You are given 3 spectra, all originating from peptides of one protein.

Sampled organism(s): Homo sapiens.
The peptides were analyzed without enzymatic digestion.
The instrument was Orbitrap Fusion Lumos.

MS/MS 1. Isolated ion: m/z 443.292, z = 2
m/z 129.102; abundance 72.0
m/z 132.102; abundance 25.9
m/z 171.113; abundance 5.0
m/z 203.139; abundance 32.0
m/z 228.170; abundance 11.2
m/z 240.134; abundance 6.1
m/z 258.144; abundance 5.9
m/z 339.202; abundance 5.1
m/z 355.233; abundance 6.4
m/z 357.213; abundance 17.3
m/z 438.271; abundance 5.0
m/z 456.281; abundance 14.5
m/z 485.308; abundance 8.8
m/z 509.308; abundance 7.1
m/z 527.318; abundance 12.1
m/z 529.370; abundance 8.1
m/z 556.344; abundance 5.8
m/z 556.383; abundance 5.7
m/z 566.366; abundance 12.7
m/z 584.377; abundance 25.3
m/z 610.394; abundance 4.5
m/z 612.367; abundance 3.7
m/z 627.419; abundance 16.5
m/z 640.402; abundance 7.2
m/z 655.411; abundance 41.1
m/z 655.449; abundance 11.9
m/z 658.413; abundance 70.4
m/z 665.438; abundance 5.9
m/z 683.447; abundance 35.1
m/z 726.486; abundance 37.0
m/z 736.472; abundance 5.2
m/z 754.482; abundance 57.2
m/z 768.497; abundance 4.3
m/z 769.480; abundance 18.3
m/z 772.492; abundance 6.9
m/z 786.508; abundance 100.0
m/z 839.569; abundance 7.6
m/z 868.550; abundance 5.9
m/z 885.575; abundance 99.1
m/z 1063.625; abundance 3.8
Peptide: VKEKVVAL, very strong, 99%
Ions assigned: y1 = 132.102, y2 = 203.139, y5 = 529.370, y6 = 658.413, y7 = 786.508, b2 = 228.170, b3 = 357.213, b4 = 485.308, b5 = 584.377, b6 = 683.447, b7 = 754.482, y6-H2O = 640.402, y7-H2O = 768.497, y7-NH3 = 769.480, b3-H2O = 339.202, b5-H2O = 566.366, b6-H2O = 665.438, b7-H2O = 736.472, a5 = 556.383, a6 = 655.449, a7 = 726.486, precursor = 885.575, int(VA) = 171.113, int(KE-H2O) = 240.134, int(KE) = 258.144, int(EKVV) = 456.281

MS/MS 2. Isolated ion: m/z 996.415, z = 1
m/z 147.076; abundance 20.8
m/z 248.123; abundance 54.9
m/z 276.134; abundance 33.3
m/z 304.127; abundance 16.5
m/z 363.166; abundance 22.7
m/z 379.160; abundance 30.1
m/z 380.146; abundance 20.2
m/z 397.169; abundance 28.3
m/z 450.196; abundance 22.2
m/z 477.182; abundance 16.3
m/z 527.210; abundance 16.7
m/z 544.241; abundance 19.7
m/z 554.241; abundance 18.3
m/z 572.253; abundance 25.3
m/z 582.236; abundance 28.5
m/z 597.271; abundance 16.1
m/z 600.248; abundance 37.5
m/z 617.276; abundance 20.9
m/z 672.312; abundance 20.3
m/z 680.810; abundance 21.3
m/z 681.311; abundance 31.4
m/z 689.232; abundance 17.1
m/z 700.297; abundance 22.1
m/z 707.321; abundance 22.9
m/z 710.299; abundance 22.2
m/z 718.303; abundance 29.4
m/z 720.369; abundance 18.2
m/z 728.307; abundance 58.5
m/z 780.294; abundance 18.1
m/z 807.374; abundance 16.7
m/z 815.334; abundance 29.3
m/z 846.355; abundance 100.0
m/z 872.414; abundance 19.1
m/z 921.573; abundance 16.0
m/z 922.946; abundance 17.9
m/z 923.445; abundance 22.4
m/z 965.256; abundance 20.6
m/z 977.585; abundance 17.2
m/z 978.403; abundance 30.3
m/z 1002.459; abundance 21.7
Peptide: FMSSFQSY, very strong, 99%
Ions assigned: y3 = 397.169, y4 = 544.241, y6 = 718.303, b5 = 600.248, b6 = 728.307, b7 = 815.334, y3-H2O = 379.160, y4-NH3 = 527.210, y6-H2O = 700.297, b5-H2O = 582.236, b6-H2O = 710.299, a5 = 572.253, precursor-H2O = 978.403, int(SFQ) = 363.166, int(SSFQ) = 450.196

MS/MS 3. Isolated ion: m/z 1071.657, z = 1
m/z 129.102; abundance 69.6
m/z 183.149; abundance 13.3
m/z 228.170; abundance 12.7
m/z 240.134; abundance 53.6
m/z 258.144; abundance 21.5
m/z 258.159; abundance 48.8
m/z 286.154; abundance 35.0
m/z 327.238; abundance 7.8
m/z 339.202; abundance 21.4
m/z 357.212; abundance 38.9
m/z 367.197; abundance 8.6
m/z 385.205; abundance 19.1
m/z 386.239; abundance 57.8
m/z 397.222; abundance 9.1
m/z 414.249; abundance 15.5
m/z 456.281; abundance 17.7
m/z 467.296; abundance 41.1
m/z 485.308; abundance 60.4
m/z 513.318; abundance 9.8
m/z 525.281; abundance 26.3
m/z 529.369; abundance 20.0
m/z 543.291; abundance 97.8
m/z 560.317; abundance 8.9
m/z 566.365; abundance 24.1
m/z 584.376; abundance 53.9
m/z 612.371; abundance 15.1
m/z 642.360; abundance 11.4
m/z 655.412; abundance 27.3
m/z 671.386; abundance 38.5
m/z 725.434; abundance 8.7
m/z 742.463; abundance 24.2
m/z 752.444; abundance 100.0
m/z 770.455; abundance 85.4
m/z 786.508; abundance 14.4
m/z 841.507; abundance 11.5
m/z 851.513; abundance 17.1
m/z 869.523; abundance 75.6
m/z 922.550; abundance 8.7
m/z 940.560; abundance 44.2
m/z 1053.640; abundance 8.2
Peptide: WVKEKVVAL, very strong, 99%
Ions assigned: y5 = 529.369, y7 = 786.508, b2 = 286.154, b3 = 414.249, b4 = 543.291, b5 = 671.386, b6 = 770.455, b7 = 869.523, b8 = 940.560, b4-H2O = 525.281, b6-H2O = 752.444, b7-H2O = 851.513, b8-H2O = 922.550, a2 = 258.159, a6 = 742.463, precursor-H2O = 1053.640, int(VK) = 228.170, int(KE-H2O) = 240.134, int(KE) = 258.144, int(KVV) = 327.238, int(VKE-H2O) = 339.202, int(VKE) = 357.212, int(KEK) = 386.239, int(EKVV) = 456.281, int(VKEK) = 485.308

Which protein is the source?
Interleukin-32 (IL32, P24001).

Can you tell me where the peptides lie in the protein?
WVKEKVVAL (175-183), VKEKVVAL (176-183), FMSSFQSY (205-212).

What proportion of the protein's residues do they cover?
17 of 234 residues (7%).